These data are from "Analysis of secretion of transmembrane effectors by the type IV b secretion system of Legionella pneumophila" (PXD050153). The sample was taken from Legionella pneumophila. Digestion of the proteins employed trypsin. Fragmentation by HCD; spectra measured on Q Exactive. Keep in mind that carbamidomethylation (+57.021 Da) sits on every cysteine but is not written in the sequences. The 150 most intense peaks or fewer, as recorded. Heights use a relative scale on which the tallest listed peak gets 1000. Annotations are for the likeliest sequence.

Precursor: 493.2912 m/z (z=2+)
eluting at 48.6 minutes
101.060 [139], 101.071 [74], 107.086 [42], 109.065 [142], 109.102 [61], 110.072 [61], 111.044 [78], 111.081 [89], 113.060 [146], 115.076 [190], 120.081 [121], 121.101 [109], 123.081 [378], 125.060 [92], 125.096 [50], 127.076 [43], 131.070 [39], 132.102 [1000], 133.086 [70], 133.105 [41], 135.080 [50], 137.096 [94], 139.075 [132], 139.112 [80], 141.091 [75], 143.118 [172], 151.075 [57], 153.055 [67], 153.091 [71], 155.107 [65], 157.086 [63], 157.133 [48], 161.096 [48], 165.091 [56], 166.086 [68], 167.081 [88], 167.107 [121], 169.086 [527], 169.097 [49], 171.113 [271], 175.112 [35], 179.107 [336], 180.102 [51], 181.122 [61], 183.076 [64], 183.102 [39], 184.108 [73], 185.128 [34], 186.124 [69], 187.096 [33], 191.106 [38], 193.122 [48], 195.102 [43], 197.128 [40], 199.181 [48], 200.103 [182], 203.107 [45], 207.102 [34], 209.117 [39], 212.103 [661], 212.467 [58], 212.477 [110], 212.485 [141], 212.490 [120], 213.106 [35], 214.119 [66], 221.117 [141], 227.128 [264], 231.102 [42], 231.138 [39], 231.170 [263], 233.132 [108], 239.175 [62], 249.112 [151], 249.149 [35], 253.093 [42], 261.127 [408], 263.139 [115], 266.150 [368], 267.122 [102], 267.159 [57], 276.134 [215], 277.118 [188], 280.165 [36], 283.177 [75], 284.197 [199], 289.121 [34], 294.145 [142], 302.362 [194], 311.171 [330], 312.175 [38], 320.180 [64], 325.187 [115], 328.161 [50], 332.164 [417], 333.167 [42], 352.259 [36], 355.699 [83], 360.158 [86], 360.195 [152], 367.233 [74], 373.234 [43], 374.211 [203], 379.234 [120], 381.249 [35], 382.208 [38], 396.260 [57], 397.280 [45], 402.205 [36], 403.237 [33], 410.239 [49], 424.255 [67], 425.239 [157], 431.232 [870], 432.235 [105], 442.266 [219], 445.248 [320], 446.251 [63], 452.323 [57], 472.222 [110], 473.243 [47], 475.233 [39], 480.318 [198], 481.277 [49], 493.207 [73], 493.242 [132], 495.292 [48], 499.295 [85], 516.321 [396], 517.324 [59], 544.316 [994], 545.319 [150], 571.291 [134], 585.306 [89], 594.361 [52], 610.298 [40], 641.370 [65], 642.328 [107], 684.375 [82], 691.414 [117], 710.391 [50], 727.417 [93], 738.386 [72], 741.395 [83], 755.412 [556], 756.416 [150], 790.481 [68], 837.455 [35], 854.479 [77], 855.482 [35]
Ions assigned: 132.102: y1 +L | 231.170: y2 +V | 442.266: y4 +PN | 171.113: b2 +VA | 284.197: b3 +I | 431.232: b4 +M[Oxidation] | 544.316: b5 +L | 641.370: b6 +P | 755.412: b7 +N | 854.479: b8 +V | 424.255: y4-H2O | 425.239: y4-NH3 | 367.233: b4-CH4SO | 480.318: b5-CH4SO | 691.414: b7-CH4SO | 738.386: b7-NH3 | 790.481: b8-CH4SO | 837.455: b8-NH3 | 143.118: a2 | 403.237: a4 | 516.321: a5 | 727.417: a7 | 311.171: int. PNV | 325.187: int. LPN | 332.164: int. AIM[Oxidation] | 374.211: int. IM[Oxidation]L | 445.248: int. AIM[Oxidation]L | 472.222: int. M[Oxidation]LPN | 133.105: y1 13C | 312.175: int. PNV 13C | 333.167: int. AIM[Oxidation] 13C | 432.235: b4 13C | 446.251: int. AIM[Oxidation]L 13C | 517.324: a5 13C | 545.319: b5 13C | 756.416: b7 13C | 855.482: b8 13C
Putative IDs:
  VAIM[Oxidation]LPNVL: 99%
Modified residues: oxidation on M4 | Error: +0.1 ppm | Explained intensity: 42% | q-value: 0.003 | Residues the ladder does not order: V1-A2